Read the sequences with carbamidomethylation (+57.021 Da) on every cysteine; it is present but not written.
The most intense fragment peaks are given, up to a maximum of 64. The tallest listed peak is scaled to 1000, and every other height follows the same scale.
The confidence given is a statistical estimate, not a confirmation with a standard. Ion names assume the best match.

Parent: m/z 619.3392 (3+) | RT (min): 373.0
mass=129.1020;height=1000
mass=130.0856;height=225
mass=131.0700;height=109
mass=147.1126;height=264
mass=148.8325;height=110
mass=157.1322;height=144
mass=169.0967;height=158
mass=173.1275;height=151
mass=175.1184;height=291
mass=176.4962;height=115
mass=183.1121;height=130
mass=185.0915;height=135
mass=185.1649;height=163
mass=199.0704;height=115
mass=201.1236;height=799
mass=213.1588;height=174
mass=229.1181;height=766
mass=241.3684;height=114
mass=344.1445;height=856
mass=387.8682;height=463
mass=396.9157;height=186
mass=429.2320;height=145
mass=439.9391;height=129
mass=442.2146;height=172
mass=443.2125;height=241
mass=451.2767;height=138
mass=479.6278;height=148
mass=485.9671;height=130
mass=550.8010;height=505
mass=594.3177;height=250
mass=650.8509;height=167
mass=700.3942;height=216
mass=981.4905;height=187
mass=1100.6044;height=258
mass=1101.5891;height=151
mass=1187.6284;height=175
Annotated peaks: 175.1184 (y1 +R); 1100.6044 (y9); 550.8010 (y9^2+); 1187.6284 (y10 +S); 594.3177 (y10^2+); 700.3942 (y12^2+ +VI); 229.1181 (b2 +ID); 344.1445 (b3 +D); 201.1236 (a2); 185.0915 (int(SP)); 185.1649 (int(IV-CO)); 213.1588 (int(IV)); 443.2125 (int(DDIV))
Best hit: IDDIVISPDTKIELER (high, 90%)
Mods: none
Molecular formula: C81H138N20O29
Calculated monoisotopic mass: 1854.9939 Da
Matched intensity: 51%
Bonds covered: 6 of 15
Protein: protein-serine/threonine phosphatase (TRIADDRAFT_3271, B3S1B5)
Protein positions: 98-113
Precursor neutral mass: 1854.996 Da

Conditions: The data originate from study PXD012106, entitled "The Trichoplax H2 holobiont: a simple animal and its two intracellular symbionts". The biological source of the sample is Trichoplax sp. H2. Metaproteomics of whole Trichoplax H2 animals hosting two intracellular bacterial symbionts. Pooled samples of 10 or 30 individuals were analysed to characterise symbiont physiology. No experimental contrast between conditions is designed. Conditions of this sample: material: whole animals. Proteins were proteolysed with trypsin. Instrument = Q Exactive; fragmentation = HCD.